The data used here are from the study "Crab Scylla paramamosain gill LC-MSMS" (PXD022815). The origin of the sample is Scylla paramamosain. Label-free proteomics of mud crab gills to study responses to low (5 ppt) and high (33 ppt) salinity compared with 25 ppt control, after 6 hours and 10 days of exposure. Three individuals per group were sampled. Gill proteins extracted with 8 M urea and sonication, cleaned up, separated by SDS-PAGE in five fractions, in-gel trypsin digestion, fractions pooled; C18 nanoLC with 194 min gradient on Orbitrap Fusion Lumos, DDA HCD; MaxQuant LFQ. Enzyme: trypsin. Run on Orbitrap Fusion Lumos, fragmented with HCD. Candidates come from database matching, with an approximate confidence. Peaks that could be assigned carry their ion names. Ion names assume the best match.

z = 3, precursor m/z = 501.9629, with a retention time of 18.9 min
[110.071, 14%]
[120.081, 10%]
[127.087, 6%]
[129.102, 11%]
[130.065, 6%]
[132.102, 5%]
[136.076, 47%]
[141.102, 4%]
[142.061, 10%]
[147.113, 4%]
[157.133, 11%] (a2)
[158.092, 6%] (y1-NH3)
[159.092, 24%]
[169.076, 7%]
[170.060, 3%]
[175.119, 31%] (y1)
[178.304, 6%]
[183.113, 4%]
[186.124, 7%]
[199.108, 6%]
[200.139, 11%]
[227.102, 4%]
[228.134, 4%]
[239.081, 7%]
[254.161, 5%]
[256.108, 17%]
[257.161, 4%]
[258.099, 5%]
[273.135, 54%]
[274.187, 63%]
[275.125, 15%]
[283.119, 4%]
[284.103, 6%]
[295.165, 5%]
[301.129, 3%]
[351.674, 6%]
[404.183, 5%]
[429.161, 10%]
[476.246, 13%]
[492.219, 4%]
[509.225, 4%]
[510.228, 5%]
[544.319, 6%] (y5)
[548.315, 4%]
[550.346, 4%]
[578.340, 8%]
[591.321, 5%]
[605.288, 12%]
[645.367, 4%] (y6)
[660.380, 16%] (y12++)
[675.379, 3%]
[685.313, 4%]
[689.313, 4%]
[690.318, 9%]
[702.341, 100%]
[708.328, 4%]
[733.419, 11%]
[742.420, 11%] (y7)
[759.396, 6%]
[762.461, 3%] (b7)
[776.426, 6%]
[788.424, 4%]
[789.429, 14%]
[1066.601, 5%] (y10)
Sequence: ALPRPVQPTAAVQR
Match probability: 0.85
Not ruled out: none in contention
Formula: C66H114N22O18
Calculated mass: 1502.8681 Da
Intensity explained: 13%
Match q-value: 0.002
Neutral mass: 1502.867 Da
Termini: one end was not made by the enzyme
Order not shown by the fragments: A1-L2, P3-R4, P5-Q7, A10-Q13